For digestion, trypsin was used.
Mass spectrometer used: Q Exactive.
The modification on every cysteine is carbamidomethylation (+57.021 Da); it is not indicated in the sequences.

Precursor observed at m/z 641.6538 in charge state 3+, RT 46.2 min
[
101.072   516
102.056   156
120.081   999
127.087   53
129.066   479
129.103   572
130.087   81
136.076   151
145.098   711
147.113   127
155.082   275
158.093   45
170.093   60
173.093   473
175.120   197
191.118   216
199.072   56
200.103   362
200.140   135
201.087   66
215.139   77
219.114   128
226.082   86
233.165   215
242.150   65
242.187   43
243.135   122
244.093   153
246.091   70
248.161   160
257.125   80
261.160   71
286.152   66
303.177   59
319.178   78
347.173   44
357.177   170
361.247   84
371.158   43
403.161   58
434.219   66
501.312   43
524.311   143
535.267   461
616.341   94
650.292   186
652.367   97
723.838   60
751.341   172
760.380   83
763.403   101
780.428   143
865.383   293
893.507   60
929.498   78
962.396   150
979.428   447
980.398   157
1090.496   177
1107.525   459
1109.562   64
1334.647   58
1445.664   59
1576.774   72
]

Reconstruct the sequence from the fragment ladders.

At charge 3+, a precursor m/z of 641.6538 gives a neutral mass of 1921.940 Da.

From a start of water plus a proton (19.018), the y ions read from the C-terminal end:
y1 175.120: +156.102 = R
y2 303.177: +128.057 = Q
y3 434.219: +131.042 = M
y4 535.267: +101.048 = T
y5 650.292: +115.025 = D
y6 751.341: +101.049 = T
y7 865.383: +114.042 = N
y8 979.428: +114.045 = N
y9 1107.525: +128.097 = K
y11 1334.647: +227.122 = tentatively A + R, or L/I + N, or Q + V, order unknown
y13 1576.774: +242.127 = tentatively E + L/I, or K + N, order unknown
Delta mass, final y ion to intact peptide (MH+): 346.17 = a stretch of undetermined residues

b ladder as read from the N-terminus, with a proton (1.007) as the base:
b ion 129.066: +128.059 = tentatively Q, or A + G, order unknown
b ion 200.103: +71.037 = A
b ion 347.173: +147.070 = F

Together the steps give <128.059>AF<242.127><227.122>KNNTDTMQR, with each open stretch written as its mass.

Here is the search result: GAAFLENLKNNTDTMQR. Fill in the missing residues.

128.059 Da is GA, whose residues add up to 128.059.
242.127 Da is LE, whose residues add up to 242.127.
227.122 Da is NL, whose residues add up to 227.127.
Its calculated mass is 1921.932 Da, and the precursor gives 1921.940.

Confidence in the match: confident
Fragment ions:
120.081	Imm-F
101.072	a2
129.066	b2
535.267	y4
1107.525	y9
979.428	y8
200.103	b3
865.383	y7
191.118	int. AF-CO
233.165	int. FL-CO
175.120	y1
650.292	y5
1090.496	y9-NH3
751.341	y6
357.177	int. LEN
102.056	Imm-E
244.093	int. EN
962.396	y8-NH3
219.114	int. AF
243.135	int. LE
226.082	int. EN-H2O
319.178	a4
215.139	int. LE-CO
1576.774	y13
261.160	int. FL
286.152	y2-NH3
434.219	y3
723.838	y12-NH3^2
303.177	y2
1334.647	y11
158.093	y1-NH3
347.173	b4
242.187	int. LK
Likely also present: TAESLQQYLTK, charge 2, m/z 641.34; its peaks: y1 147.113, b2 173.093, y2 248.161, y3 361.247, y4 524.311, y5 652.367, y6 780.428, y7 893.507